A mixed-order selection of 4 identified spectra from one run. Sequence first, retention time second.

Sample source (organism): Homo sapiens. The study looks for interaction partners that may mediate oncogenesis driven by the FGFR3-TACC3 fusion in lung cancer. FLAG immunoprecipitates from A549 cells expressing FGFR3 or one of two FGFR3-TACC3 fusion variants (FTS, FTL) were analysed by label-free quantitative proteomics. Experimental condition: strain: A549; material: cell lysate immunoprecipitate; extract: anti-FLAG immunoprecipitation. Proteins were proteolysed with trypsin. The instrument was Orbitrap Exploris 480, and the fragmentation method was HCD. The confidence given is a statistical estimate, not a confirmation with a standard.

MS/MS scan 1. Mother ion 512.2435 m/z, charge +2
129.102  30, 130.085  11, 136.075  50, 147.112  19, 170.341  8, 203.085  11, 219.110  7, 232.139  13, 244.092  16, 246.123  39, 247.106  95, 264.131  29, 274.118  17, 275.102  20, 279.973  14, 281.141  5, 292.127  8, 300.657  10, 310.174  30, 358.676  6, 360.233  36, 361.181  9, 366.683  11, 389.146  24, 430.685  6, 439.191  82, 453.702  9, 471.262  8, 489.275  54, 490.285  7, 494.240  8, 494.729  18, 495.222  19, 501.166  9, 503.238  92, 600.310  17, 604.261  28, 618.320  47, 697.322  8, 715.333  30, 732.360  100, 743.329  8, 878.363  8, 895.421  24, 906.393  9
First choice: QYNEEGRK
Estimated confidence: 0.99
Explained peaks: 147.112 = y1, 360.233 = y3, 489.275 = y4, 618.320 = y5, 732.360 = y6, 366.683 = y6(2+), 895.421 = y7, 292.127 = b2, 439.191 = b7(2+), 129.102 = y1-18, 130.085 = y1-17, 471.262 = y4-18, 600.310 = y5-18, 300.657 = y5-18(2+), 715.333 = y6-17, 274.118 = b2-18, 275.102 = b2-17, 389.146 = b3-17, 264.131 = a2, 503.238 = prec-18(2+), 244.092 = NE internal, 136.075 = imm(Y)
Elution time: 4.2 minutes

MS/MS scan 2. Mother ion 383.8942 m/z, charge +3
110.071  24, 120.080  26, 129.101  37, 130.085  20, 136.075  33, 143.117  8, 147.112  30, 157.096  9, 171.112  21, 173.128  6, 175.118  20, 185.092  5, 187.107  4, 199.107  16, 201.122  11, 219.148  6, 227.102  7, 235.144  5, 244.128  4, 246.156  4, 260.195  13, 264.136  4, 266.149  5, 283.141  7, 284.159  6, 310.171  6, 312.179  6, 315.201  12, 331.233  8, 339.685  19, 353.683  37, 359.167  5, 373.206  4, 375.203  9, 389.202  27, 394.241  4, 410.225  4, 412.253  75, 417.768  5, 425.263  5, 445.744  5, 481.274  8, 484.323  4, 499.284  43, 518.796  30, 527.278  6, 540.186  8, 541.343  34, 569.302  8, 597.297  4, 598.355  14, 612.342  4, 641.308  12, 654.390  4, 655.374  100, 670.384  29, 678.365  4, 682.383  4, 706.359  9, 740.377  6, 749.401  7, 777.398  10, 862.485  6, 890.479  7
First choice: LSDRPLHALK
Estimated confidence: 0.99
Explained peaks: 147.112 = y1, 260.195 = y2, 331.233 = y3, 417.768 = y7(2+), 518.796 = y9(2+), 201.122 = b2, 569.302 = b5, 682.383 = b6, 410.225 = b7(2+), 890.479 = b8, 445.744 = b8(2+), 129.101 = y1-18, 130.085 = y1-17, 173.128 = a2, 654.390 = a6, 862.485 = a8, 110.071 = imm(H)
Elution time: 19.9 minutes

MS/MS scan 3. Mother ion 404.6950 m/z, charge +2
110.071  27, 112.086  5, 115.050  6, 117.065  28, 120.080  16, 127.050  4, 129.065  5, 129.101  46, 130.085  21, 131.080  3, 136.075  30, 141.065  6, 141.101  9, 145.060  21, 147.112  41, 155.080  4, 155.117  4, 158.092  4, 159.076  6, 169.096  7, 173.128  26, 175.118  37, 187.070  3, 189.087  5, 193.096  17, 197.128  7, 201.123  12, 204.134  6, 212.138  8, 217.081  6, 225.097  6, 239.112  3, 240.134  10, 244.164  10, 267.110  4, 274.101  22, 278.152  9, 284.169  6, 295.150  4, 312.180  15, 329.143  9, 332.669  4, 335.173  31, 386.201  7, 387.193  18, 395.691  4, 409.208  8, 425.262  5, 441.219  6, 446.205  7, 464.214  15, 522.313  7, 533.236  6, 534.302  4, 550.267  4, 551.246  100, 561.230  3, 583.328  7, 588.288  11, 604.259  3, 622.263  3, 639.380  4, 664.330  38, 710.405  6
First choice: GSLSEGMK
Estimated confidence: 0.99
Explained peaks: 147.112 = y1, 278.152 = y2, 335.173 = y3, 464.214 = y4, 551.246 = y5, 664.330 = y6, 332.669 = y6(2+), 145.060 = b2, 129.101 = y1-18, 130.085 = y1-17, 446.205 = y4-18, 533.236 = y5-18, 127.050 = b2-18, 240.134 = b3-18, 117.065 = a2, 395.691 = prec-18(2+), 159.076 = EG-28 internal, 173.128 = SL-28 internal, 187.070 = EG internal, 189.087 = SE-28 internal, 201.123 = SL internal, 217.081 = SE internal, 274.101 = SEG internal
Elution time: 15.9 minutes

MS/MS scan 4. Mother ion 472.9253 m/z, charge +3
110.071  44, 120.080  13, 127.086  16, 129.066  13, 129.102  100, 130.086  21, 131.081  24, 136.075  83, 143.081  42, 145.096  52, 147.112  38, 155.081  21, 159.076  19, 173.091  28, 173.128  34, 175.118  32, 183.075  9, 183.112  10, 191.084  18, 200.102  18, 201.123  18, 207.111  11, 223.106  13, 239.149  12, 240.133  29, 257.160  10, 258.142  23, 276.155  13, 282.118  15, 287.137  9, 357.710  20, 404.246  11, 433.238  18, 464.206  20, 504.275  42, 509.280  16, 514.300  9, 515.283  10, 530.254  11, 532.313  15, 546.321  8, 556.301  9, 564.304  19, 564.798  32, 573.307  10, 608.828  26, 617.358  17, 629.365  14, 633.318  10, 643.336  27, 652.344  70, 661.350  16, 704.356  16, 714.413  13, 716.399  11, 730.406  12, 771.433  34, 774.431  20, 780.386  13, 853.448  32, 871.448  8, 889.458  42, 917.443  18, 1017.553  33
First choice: LSAQKDLEQKEK
Estimated confidence: 0.99
Explained peaks: 147.112 = y1, 276.155 = y2, 404.246 = y3, 661.350 = y5, 774.431 = y6, 889.458 = y7, 1017.553 = y8, 509.280 = y8(2+), 573.307 = y9(2+), 608.828 = y10(2+), 652.344 = y11(2+), 201.123 = b2, 643.336 = b6, 129.102 = y1-18, 130.086 = y1-17, 258.142 = y2-18, 514.300 = y4-18, 515.283 = y4-17, 871.448 = y7-18, 564.304 = y9-18(2+), 564.798 = y9-17(2+), 183.112 = b2-18, 173.128 = a2
Elution time: 15.3 minutes